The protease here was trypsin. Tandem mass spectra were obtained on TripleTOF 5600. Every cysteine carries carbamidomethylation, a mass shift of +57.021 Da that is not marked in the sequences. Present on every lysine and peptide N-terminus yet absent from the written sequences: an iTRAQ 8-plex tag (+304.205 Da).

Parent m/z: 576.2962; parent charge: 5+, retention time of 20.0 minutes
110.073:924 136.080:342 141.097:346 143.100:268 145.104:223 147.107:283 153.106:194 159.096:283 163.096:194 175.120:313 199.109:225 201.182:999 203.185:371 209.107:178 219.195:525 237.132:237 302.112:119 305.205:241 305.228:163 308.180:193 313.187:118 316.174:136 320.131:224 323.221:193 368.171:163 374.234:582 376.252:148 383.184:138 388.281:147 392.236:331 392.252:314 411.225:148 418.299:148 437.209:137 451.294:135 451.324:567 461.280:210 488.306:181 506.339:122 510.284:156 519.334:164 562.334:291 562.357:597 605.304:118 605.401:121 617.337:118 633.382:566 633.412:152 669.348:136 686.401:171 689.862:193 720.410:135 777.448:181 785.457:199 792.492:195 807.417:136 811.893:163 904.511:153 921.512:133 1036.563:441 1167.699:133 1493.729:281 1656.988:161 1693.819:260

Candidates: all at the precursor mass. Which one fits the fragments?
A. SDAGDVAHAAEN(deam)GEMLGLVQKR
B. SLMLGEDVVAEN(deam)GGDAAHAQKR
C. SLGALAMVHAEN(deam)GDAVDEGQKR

The peptide is SLGALAMVHAEN(deam)GDAVDEGQKR (C). The b and y ion matches total 2 for A, 2 for B and 12 for C.

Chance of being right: 95%
Assigned peaks:
175.120: y1
792.492: y4
921.512: y5
461.280: y5^2+
1036.563: y6
689.862: y10^2+
1493.729: y11
811.893: y12^2+
1693.819: y13
392.252: b1
562.357: b3
633.382: b4
904.511: y5-NH3
510.284: y6-NH3^2+
313.187: internal GALA
368.171: internal MVH
437.209: internal VHAE
110.073: immonium H
305.205: tag ion